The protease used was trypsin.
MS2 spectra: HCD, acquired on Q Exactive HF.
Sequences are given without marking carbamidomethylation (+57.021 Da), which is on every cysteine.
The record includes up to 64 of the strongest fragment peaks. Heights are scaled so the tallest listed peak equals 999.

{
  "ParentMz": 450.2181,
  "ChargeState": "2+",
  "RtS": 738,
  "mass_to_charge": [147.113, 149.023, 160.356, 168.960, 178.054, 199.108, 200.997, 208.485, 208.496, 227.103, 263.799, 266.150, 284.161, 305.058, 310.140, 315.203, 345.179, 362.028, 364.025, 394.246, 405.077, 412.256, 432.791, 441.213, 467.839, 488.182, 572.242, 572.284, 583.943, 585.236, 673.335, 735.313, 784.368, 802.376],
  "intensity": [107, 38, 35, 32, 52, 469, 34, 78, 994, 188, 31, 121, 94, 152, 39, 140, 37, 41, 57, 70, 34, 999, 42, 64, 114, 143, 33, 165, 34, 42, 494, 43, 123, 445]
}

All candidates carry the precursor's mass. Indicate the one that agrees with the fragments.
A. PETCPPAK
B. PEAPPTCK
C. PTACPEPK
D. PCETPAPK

PETCPPAK, labeled A.

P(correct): 99%
What each peak is: y1 = 147.11, y3 = 315.20, y4 = 412.26, y5 = 572.28, y6 = 673.34, y7 = 802.38, b2 = 227.10, b4 = 488.18, b5 = 585.24, y4-H2O = 394.25, y7-H2O = 784.37, b3-H2O = 310.14, b7-H2O = 735.31, a2 = 199.11, precursor-H2O^2+ = 441.21, PPA internal = 266.15